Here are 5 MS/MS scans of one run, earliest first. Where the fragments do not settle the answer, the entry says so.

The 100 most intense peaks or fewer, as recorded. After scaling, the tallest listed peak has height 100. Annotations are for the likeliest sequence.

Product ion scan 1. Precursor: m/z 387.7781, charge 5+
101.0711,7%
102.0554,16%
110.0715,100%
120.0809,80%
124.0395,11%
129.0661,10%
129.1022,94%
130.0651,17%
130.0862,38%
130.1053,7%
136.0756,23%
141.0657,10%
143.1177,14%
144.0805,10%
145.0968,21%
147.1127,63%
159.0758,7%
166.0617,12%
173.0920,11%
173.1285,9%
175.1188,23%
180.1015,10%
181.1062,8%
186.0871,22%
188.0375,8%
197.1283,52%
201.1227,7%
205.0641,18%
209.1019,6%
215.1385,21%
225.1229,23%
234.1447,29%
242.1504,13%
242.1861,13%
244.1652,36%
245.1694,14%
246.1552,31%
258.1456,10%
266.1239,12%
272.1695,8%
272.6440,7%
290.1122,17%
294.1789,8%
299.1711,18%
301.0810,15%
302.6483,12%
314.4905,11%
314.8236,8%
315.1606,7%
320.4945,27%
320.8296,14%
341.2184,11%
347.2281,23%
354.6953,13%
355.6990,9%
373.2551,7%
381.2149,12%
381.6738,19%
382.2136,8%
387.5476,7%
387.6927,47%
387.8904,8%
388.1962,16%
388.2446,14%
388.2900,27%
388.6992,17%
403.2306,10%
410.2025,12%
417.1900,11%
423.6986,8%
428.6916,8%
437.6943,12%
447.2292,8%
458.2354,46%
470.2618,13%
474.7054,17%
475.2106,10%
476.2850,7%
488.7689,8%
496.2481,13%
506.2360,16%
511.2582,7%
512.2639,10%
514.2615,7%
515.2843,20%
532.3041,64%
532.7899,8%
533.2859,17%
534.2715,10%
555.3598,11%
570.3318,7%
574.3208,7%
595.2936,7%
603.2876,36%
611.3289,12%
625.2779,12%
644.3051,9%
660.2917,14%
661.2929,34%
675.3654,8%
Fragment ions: y1 +K 147.1127, y2 +F 294.1789, y3 +S 381.2149, y4 +D 496.2481, y5 +E 625.2779, y6++ +H 381.6738, y7++ +A 417.1900, y8++ +D 474.7054, b1 +[+27.9949]-H 166.0617, b7++ 437.6943, y1-H2O 129.1022, y1-NH3 130.0862, b7-H2O++ 428.6916, a2 266.1239, imm Q 101.0711, imm E 102.0554, imm H 110.0715, imm F 120.0809, y1-H2O M+1 130.1053, y8++ M+1 475.2106
Peptide candidates:
1) [+27.9949]-HQEHKGEIDAHEDSFK, probability 80%

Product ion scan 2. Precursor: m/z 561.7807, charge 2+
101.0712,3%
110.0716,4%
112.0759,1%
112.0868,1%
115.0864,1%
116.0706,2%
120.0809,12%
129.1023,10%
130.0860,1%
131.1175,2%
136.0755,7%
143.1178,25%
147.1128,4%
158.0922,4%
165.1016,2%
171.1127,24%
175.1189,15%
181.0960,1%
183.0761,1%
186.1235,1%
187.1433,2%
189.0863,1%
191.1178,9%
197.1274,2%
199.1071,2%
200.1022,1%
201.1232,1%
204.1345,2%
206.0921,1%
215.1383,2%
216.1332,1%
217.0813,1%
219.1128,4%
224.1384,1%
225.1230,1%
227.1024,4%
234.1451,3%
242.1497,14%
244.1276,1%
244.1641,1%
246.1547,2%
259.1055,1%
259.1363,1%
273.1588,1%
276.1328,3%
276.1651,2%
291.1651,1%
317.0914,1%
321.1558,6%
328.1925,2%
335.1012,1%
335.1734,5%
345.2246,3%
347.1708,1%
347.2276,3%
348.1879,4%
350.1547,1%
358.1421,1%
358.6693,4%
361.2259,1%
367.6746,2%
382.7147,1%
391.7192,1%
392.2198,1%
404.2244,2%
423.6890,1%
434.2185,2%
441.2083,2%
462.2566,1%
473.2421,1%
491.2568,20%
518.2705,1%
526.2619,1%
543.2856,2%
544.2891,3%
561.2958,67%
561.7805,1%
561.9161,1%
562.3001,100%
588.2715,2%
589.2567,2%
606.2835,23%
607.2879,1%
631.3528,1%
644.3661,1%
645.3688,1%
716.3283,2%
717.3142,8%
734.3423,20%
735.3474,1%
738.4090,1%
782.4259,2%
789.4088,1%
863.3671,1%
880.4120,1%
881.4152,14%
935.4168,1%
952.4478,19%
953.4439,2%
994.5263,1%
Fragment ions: y1 +R 175.1189, y2 +T 276.1651, y3 +Q 404.2244, y4 +S 491.2568, y5 +N[+0.9840] 606.2835, y6 +Q 734.3423, y6++ 367.6746, y7 +F 881.4152, y7++ 441.2083, y8 +A 952.4478, y9++ +V 526.2619, b2 +AV 171.1127, b3 +A 242.1497, y1-NH3 158.0922, y2-NH3 259.1363, y4-H2O 473.2421, y5-H2O 588.2715, y5-NH3 589.2567, y6-H2O 716.3283, y6-NH3 717.3142, y6-H2O++ 358.6693, y8-NH3 935.4168, b3-H2O 224.1384, a2 143.1178, p++ 561.7805, internal-AF-CO 191.1178, internal-AF 219.1128, internal-FQ 276.1328, internal-AFQ 347.1708, imm Q 101.0712, imm R-NH3 112.0868, imm F 120.0809, y5 M+1 607.2879, y6 M+1 735.3474, y8 M+1 953.4439
Peptide candidates:
1) AVAFQN[+0.9840]SQTR, probability 99%
Mods: deamidation on N6 | Cleavages seen: 9 of 9 | Stretches of unproven order: none

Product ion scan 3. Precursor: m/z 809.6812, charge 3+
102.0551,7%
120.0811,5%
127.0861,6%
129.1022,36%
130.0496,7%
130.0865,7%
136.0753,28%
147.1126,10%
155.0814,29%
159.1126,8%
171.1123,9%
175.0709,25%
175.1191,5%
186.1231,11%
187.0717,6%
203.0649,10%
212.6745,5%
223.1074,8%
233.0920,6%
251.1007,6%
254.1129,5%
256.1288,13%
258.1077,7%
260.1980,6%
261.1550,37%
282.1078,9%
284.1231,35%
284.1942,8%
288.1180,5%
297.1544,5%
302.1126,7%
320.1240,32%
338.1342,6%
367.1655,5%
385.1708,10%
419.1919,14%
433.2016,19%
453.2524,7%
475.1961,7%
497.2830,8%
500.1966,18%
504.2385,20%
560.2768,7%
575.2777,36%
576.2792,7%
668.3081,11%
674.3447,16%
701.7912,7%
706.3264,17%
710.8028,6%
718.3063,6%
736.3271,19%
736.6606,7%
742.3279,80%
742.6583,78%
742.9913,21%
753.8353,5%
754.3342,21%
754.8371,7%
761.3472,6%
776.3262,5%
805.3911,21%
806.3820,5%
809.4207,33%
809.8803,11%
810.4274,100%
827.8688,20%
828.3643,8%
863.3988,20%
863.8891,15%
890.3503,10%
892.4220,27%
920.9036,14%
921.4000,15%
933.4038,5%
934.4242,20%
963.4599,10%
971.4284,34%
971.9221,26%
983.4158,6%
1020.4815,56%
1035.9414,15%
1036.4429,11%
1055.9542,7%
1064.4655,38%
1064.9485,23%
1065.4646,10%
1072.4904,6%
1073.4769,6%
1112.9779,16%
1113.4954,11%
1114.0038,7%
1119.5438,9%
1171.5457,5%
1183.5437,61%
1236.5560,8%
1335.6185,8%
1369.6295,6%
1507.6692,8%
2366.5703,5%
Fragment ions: y1 +K 147.1126, y2 +N 261.1550, y4 +GD 433.2016, y5 +A 504.2385, y6 +A 575.2777, y7 +V 674.3447, y8 +M 805.3911, y9 +E 934.4242, y11 +GK 1119.5438, y11++ 560.2768, y13 +SE 1335.6185, y13++ 668.3081, y15 +GN[+0.9840] 1507.6692, y15++ 754.3342, y16++ +F 827.8688, y17++ +A 863.3988, y18++ +D 920.9036, y19++ +T 971.4284, y20++ +E 1035.9414, y21++ +G 1064.4655, y22++ +P 1112.9779, y22+++ 742.3279, b2 +DS 203.0649, y1-H2O 129.1022, y1-NH3 130.0865, y21-NH3++ 1055.9542, b3-H2O 282.1078, a2 175.0709, internal-PGE 284.1231, internal-GET 288.1180, internal-FGN[+0.9840] 320.1240, internal-PGET 385.1708, internal-PGETD 500.1966, imm E 102.0551, imm F 120.0811, y6 M+1 576.2792, y22+++ M+1 742.6583, y22+++ M+2 742.9913, y15++ M+1 754.8371, y16++ M+1 828.3643, y18++ M+1 921.4000, y19++ M+1 971.9221, y20++ M+1 1036.4429
Peptide candidates:
1) DSPGETDAFGN[+0.9840]SEGKEMVAAGDNK, probability 98%
Mods: deamidation on N11 | Cleavages seen: 18 of 23 | Stretches of unproven order: D1-S2, G10-N11, S12-E13, G14-K15, G21-D22

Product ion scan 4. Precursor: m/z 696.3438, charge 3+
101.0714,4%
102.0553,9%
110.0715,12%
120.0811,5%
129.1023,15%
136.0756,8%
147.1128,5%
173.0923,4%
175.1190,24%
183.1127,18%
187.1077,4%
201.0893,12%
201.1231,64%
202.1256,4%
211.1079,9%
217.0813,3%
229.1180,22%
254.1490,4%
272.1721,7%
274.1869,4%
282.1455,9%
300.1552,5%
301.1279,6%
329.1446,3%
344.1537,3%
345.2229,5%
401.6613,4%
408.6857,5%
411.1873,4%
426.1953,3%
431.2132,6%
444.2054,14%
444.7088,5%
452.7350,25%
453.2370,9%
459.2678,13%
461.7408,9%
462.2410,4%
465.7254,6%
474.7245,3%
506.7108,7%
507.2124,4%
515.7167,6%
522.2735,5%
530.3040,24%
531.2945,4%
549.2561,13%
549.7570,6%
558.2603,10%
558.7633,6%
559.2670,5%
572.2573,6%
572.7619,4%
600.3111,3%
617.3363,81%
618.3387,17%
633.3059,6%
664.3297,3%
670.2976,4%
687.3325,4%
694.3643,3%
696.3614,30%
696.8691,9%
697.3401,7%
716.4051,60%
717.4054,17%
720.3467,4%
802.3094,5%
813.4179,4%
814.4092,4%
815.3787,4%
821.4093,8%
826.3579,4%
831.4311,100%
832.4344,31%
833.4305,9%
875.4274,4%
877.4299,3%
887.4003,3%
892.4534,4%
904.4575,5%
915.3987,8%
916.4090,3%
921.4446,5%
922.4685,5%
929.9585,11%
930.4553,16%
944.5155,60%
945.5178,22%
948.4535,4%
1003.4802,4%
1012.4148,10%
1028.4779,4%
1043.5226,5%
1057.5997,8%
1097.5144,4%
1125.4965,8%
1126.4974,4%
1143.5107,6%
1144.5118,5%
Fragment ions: y1 +R 175.1190, y2 +V 274.1869, y3 +A 345.2229, y4 +N 459.2678, y5 +A 530.3040, y6 +S 617.3363, y7 +V 716.4051, y8 +D 831.4311, y9 +L 944.5155, y10 +I 1057.5997, y17++ 929.9585, b2 +EV 229.1180, b3 +A 300.1552, b9++ 515.7167, b10 +I 1143.5107, b10++ 572.2573, y6-NH3 600.3111, y8-H2O 813.4179, y8-NH3 814.4092, y12-H2O++ 664.3297, y15-NH3++ 821.4093, y17-NH3++ 921.4446, b2-H2O 211.1079, b3-H2O 282.1455, b4-H2O 411.1873, b8-H2O++ 431.2132, b9-H2O 1012.4148, b9-H2O++ 506.7108, b10-H2O 1125.4965, a1 102.0553, a2 201.1231, internal-VS 187.1077, internal-AEQ 329.1446, internal-SANA 344.1537, imm Q 101.0714, imm H 110.0715, a2 M+1 202.1256, b9-H2O++ M+1 507.2124, b10++ M+1 572.7619, y6 M+1 618.3387, y7 M+1 717.4054, y8 M+1 832.4344, y8 M+2 833.4305, y17++ M+1 930.4553, y9 M+1 945.5178, b10-H2O M+1 1126.4974, b10 M+1 1144.5118
Peptide candidates:
1) EVAEQGKHC[+47.9847]ILDVSANAVR, probability 70%

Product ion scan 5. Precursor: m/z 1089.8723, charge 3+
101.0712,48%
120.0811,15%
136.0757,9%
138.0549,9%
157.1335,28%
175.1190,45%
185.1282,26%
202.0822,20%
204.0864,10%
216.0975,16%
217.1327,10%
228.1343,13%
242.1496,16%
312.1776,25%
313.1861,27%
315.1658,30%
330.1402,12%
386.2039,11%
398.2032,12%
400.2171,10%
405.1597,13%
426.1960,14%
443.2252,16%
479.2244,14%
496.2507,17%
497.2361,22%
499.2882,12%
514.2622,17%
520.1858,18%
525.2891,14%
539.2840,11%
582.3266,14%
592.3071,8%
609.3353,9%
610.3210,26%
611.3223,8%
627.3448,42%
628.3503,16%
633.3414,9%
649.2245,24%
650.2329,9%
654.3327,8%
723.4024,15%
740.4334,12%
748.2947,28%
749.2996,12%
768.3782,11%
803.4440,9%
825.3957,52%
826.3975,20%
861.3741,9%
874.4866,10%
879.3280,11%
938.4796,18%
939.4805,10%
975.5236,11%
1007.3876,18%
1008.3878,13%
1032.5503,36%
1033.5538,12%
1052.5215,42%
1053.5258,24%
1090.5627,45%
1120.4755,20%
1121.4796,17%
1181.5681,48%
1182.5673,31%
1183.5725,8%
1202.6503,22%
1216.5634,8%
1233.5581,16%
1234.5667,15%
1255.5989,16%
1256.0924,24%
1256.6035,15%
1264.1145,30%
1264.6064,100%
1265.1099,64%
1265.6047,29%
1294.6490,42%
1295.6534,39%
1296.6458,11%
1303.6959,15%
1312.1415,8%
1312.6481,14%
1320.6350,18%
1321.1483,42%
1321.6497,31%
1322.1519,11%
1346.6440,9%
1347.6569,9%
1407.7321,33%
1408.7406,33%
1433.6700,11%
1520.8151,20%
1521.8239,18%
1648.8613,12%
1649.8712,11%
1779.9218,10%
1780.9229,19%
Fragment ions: y1 +R 175.1190, y2 +H 312.1776, y4 +NV 525.2891, y5 +E 654.3327, y6 +N 768.3782, y7 +G 825.3957, y8 +L 938.4796, y9 +N 1052.5215, y10 +E 1181.5681, y11 +L 1294.6490, y12 +L 1407.7321, y13 +L 1520.8151, y21++ 1264.6064, y22++ +L 1321.1483, b2 +AL 185.1282, b3 +Q 313.1861, b4 +S 400.2171, b5 +N 514.2622, b6 +I 627.3448, b7 +L 740.4334, y21-H2O++ 1255.5989, y22-H2O++ 1312.1415, b5-H2O 496.2507, b5-NH3 497.2361, b6-H2O 609.3353, b6-NH3 610.3210, b7-NH3 723.4024, a2 157.1335, internal-SN 202.0822, internal-QS 216.0975, internal-NI 228.1343, internal-LQ 242.1496, internal-SNI 315.1658, internal-QSN 330.1402, internal-PFC[+57.0215] 405.1597, internal-LQSN 443.2252, internal-PFC[+57.0215]D 520.1858, internal-PFC[+57.0215]DE 649.2245, internal-PFC[+57.0215]DEV 748.2947, imm Q 101.0712, imm F 120.0811, b6-NH3 M+1 611.3223, b6 M+1 628.3503, internal-PFC[+57.0215]DE M+1 650.2329, internal-PFC[+57.0215]DEV M+1 749.2996, y7 M+1 826.3975, y8 M+1 939.4805, y9 M+1 1053.5258, y10 M+1 1182.5673, y10 M+2 1183.5725, y21-H2O++ M+1 1256.0924, y21-H2O++ M+2 1256.6035, y21++ M+1 1265.1099, y21++ M+2 1265.6047, y11 M+1 1295.6534, y11 M+2 1296.6458, y22-H2O++ M+1 1312.6481, y22++ M+1 1321.6497, y22++ M+2 1322.1519, y12 M+1 1408.7406, y13 M+1 1521.8239
Peptide candidates:
1) ALQSNILPFC[+57.0215]DEVMQ[+0.9840]LLLENLGNENVHR, probability 60%

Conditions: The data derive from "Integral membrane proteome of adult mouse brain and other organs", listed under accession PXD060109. The sample is from Mus musculus. Sample conditions: genotype: wild type; material: forebrain; extract: integral membrane fraction (carbonate-extracted); time: adult. The proteins underwent trypsin digestion.